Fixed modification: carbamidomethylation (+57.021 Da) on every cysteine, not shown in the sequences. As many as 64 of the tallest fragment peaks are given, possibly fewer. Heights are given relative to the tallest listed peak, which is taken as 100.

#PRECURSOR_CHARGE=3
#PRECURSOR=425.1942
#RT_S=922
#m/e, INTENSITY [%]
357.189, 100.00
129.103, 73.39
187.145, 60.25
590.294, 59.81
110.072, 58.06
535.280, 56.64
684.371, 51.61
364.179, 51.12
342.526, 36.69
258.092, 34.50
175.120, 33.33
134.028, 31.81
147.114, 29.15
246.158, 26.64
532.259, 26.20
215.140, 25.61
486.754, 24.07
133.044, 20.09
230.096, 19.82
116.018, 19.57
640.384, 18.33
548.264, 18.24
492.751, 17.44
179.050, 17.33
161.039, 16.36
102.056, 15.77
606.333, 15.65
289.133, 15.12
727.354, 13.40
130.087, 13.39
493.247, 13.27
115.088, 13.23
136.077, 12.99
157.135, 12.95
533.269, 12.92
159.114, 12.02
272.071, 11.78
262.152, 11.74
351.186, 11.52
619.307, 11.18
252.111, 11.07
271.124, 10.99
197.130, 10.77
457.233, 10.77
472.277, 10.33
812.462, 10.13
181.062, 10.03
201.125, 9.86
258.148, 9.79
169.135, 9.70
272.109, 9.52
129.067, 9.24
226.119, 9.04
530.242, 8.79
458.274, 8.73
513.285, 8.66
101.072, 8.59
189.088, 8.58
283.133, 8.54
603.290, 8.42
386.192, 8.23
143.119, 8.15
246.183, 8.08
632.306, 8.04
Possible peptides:
#1 CQ[Deamidated]ASVHGASEAR	0.98
Modifications: deamidation on Q2; Elemental formula: C49H80N18O20S; Theoretical neutral mass: 1272.5517 Da; Error: +7.1 ppm; Explained intensity: 34%; Backbone bonds with an ion: 7 of 11; Protein match: Protein O-linked-mannose beta-1,4-N-acetylglucosaminyltransferase 2 (POMGNT2, Q8NAT1); Organism: Homo sapiens; Residues the ladder does not order: C1-Q2, S4-V5, A8-E10
Fragment annotation: [(357.189, "y3-H2O"), (590.294, "y6"), (110.072, "imm H"), (364.179, "y7²⁺"), (175.120, "y1"), (246.158, "y2"), (133.044, "a1"), (548.264, "y11-H2O²⁺"), (492.751, "y10²⁺"), (102.056, "imm E"), (727.354, "y7"), (533.269, "y5"), (272.071, "b2-H2O"), (457.233, "y9²⁺"), (258.148, "ASV internal")]

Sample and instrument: Sample source (organism): Homo sapiens. Sample conditions: method: Q Exactive, LC-MS/MS. Digest: trypsin. Fragmentation by HCD.